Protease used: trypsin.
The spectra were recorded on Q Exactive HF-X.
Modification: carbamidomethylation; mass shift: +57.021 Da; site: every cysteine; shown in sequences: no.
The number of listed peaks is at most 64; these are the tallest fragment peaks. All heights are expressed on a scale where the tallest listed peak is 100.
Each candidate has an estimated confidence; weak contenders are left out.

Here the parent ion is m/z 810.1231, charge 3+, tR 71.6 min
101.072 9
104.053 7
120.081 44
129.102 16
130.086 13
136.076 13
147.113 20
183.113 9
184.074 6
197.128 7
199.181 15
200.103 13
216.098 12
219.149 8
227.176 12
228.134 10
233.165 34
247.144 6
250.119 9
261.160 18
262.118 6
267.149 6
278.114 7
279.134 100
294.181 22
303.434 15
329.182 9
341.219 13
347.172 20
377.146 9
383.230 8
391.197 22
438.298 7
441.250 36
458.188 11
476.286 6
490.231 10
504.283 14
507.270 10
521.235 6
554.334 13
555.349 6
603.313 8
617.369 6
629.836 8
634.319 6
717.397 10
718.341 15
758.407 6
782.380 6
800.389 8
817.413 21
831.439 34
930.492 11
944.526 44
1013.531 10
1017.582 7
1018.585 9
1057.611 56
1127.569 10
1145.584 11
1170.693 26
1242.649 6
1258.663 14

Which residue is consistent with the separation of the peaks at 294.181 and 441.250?
gap=147.069; residue=phenylalanine (F); residue mass=147.068

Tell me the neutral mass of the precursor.
It is 2427.347 Da, since (m/z − 1.00728) × 3 gives that value.

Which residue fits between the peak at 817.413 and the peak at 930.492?
For a gap of 113.079, the match is leucine or isoleucine (L/I), with residue mass 113.084.

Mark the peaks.
- y1 +K, 147.113
- y2 +F, 294.181
- y3 +F, 441.250
- y4 +I, 554.334
- y5 +Y, 717.397
- y6 +N, 831.439
- y7 +L, 944.526
- y8 +L, 1057.611
- y9 +I, 1170.693
- b2 +LF, 261.160
- b4 +ND, 490.231
- b5 +L, 603.313
- b6 +D, 718.341
- b7 +V, 817.413
- b8 +L, 930.492
- b10 +TN, 1145.584
- b11 +L, 1258.663
- y1-H2O, 129.102
- y1-NH3, 130.086
- y17-H2O++, 1018.585
- b7-NH3, 800.389
- b9-H2O, 1013.531
- b10-H2O, 1127.569
- a2, 233.165
- internal LI-CO, 199.181
- internal TN, 216.098
- internal LI, 227.176
- internal NL, 228.134
- internal NY-CO, 250.119
- internal FN, 262.118
- internal NY, 278.114
- internal LTN, 329.182
- internal NLI, 341.219
- internal FND, 377.146
- internal LNY, 391.197
- internal NDLD, 458.188
- internal LLNY, 504.283
- immonium F, 120.081
- immonium Y, 136.076

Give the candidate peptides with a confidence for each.
LFNDLDVLTNLILLNYIFFK
Match confidence: 99%

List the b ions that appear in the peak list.
b2, b4, b5, b6, b7, b8, b10 and b11.

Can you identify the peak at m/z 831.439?
The peak at m/z 831.439 is y6: the last 6 residues (NYIFFK), charge 1+.